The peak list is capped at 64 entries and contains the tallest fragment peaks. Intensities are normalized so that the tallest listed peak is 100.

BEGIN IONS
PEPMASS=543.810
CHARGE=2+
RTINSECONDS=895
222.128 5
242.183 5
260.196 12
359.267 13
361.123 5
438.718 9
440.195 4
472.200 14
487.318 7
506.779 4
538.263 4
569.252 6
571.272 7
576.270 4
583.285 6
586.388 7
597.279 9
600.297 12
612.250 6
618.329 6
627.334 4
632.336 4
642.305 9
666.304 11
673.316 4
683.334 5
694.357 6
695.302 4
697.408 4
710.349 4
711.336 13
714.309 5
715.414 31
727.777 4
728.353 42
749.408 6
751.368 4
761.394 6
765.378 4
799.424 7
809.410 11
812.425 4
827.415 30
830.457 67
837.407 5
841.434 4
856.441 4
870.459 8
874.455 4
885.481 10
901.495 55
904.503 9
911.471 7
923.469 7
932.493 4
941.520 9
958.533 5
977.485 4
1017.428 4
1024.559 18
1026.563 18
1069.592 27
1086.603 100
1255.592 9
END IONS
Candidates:
* [Carbamidomethyl]-KADEVQVLK - 70%
* K[Carbamidomethyl]ADEVQVLK - 5%
Localization is not certain.
Ion assignments, taking the likeliest candidate:
y2-H2O 242.183
y2 260.196
y3 359.267
int(DEVQ) 472.200
y4 487.318
y5 586.388
b5 600.297
b6-H2O 710.349
b6-NH3 711.336
b6 728.353
a7 799.424
b7-H2O 809.410
b7 827.415
y7 830.457
y8 901.495
b8-NH3 923.469
precursor 1086.603

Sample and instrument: Digestion was done with trypsin. The peptides were measured on timsTOF Pro.